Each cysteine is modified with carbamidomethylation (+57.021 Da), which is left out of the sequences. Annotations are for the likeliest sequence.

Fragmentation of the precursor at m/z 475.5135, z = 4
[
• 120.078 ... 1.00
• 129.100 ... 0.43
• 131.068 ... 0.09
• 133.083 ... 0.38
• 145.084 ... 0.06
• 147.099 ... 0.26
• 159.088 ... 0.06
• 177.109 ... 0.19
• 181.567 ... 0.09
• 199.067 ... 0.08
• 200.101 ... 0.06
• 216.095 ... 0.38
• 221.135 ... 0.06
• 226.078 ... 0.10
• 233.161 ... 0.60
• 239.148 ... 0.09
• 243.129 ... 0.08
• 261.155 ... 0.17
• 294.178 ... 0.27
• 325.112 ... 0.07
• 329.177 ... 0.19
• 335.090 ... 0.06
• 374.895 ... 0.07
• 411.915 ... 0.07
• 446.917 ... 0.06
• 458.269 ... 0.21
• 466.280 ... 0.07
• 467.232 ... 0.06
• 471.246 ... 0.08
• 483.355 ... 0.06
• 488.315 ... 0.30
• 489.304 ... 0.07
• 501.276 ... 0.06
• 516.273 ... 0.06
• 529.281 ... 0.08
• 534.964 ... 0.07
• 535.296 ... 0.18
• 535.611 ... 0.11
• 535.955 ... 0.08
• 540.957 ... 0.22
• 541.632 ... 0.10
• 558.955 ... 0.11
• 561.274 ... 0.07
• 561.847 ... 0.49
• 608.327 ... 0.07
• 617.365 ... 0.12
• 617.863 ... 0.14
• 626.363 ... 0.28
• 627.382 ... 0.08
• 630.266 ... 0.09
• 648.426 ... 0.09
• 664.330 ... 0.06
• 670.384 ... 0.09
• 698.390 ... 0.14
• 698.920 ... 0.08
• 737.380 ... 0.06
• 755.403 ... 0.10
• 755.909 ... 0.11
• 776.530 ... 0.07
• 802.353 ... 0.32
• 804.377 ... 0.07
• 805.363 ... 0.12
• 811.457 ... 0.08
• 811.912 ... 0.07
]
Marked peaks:
- 294.178: y2+
- 648.426: y5+
- 776.530: y6+
- 488.315: y8++
- 561.847: y9++
- 374.895: y9+++
- 626.363: y10++
- 446.917: y11+++
- 698.390: y12++
- 755.403: y13++
- 261.155: b2+
- 535.955: b14+++
- 617.365: y10-H2O++
- 617.863: y10-NH3++
- 233.161: a2+
- 471.246: prec-NH3++++
- 483.355: int KLLK
- 120.078: imm. F
- 755.909: y13++ iso1
Plausible peptides:
1) FIENGSEFAQKLLKKF 90%
Modified residues: none
Elemental formula: C90H139N21O24
Calculated mass: 1898.0302 Da
Precursor mass error: -2.8 ppm
From protein: Extracellular glycoprotein lacritin (LACRT, Q9GZZ8)
Protein positions: 116-131
Species: Homo sapiens
Observed mass: 1898.025 Da
Residues whose order the peaks leave open: F1-I2, A9-Q10, L12-K14, K15-F16

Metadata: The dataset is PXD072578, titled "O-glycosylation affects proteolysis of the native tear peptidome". Biological source: Homo sapiens. The sample: material: tear fluid; extract: endogenous peptides (10 kDa filtrate). No protease was used to prepare these peptides. The instrument was Orbitrap Eclipse, and the fragmentation method was HCD.